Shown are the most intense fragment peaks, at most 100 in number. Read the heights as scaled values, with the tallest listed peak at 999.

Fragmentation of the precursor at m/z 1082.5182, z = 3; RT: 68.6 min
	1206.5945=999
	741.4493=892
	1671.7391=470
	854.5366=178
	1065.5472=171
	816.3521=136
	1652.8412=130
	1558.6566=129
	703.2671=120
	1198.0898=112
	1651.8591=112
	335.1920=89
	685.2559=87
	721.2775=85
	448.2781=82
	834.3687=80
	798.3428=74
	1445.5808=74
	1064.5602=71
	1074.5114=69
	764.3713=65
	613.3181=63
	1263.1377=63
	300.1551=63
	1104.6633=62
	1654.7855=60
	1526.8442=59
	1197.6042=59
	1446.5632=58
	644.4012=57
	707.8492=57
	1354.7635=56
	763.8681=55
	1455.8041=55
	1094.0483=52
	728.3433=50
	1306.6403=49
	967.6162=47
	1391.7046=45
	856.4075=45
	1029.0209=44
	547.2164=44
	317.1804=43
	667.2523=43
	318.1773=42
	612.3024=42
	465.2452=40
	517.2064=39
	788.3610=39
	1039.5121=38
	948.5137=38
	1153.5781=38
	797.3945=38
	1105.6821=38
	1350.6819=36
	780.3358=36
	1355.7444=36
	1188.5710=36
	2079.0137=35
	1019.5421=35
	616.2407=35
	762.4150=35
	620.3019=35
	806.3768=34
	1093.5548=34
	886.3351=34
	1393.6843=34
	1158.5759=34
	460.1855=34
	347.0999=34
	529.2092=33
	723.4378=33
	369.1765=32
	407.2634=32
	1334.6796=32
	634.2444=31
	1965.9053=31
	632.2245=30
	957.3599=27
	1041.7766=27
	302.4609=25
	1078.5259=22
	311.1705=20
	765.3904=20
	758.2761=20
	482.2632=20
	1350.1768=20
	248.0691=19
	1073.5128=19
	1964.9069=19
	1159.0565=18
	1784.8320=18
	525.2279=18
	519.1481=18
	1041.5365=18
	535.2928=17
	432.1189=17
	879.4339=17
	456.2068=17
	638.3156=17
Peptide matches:
  LADC[Carbamidomethyl]SSSIPEEC[Carbamidomethyl]NQQATSYHILPPVISTK (99%)
Modifications: carbamidomethylation on C4 and carbamidomethylation on C12
Monoisotopic mass: 3244.5380 Da
Share of listed intensity explained: 57%
Bonds covered: 18 of 28
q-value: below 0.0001
Precursor neutral mass: 3244.533 Da
Residues the ladder does not order: L1-D3, P9-E10, C12-Q15, S18-Y19, P24-V25, S27-K29
Assignments:
int. C[Carbamidomethyl]S	248.0691
b3	300.1551
y3-H2O	317.1804
y3	335.1920
int. ADC[Carbamidomethyl]	347.0999
int. LPPV	407.2634
y4	448.2781
b4	460.1855
b5-H2O	529.2092
b5	547.2164
b6-H2O	616.2407
b6	634.2444
y6	644.4012
b7-H2O	703.2671
b7	721.2775
y7-H2O	723.4378
y7	741.4493
int. PEEC[Carbamidomethyl]NQ	758.2761
b8-H2O	816.3521
b8	834.3687
y8	854.5366
y9	967.6162
y18^2	1029.0209
y19^2	1093.5548
y19^2 iso1	1094.0483
y10	1104.6633
y21-H2O^2	1197.6042
y21-NH3^2	1198.0898
y21^2	1206.5945
y22^2	1263.1377
y23^2	1306.6403
y24^2	1350.1768
y24^2 iso1	1350.6819
y12	1354.7635
y25^2	1393.6843
b13-H2O	1445.5808
b13-NH3	1446.5632
y13	1455.8041
y14	1526.8442

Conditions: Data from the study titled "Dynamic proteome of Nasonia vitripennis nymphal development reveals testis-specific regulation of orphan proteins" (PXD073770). Organism of origin: Nasonia vitripennis. Protease: trypsin. Recorded on Q Exactive HF.